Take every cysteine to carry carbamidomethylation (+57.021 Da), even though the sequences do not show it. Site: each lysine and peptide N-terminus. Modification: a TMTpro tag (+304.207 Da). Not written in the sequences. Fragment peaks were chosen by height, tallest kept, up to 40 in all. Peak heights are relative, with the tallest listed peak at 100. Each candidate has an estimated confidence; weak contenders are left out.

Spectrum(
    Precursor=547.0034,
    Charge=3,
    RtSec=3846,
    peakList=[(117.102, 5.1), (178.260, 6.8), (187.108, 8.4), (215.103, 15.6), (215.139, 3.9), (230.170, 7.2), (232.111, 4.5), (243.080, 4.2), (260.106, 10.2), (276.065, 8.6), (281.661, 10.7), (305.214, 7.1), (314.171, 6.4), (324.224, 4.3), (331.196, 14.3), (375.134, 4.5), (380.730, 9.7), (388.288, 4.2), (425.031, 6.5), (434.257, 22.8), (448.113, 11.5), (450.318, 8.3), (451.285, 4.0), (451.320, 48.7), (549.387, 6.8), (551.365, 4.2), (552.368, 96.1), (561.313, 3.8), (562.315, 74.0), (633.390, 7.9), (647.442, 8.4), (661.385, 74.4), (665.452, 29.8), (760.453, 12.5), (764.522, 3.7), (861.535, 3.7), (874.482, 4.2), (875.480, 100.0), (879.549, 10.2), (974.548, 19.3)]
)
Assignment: EQVVDVLTK - almost certain
Formula: C61[13C]14H129N13[15N]4O22
Calculated mass: 1637.9849 Da
Mass error: +2.1 ppm
Intensity explained: 80%
Bond coverage: 8 of 8
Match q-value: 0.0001
Protein match: NAD-capped RNA hydrolase NUDT12 (Nudt12, Q9DCN1)
Residues: 425-433
Neutral mass: 1637.988 Da
Matched peaks:
451.320,y1+
552.368,y2+
665.452,y3+
764.522,y4+
879.549,y5+
434.257,b1+
562.315,b2+
661.385,b3+
760.453,b4+
875.480,b5+
974.548,b6+
647.442,y3-H2O+
324.224,y3-H2O++
861.535,y5-H2O+
633.390,a3+
187.108,internal VD-CO
215.103,internal VD
215.139,internal LT
314.171,internal VVD
305.214,tag ion

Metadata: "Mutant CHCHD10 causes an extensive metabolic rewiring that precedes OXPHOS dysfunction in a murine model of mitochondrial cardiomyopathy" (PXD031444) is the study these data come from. Organism: Mus musculus. Sample conditions: material: heart. The digesting enzyme was trypsin. Precursors were fragmented using HCD; instrument: Orbitrap Fusion Lumos.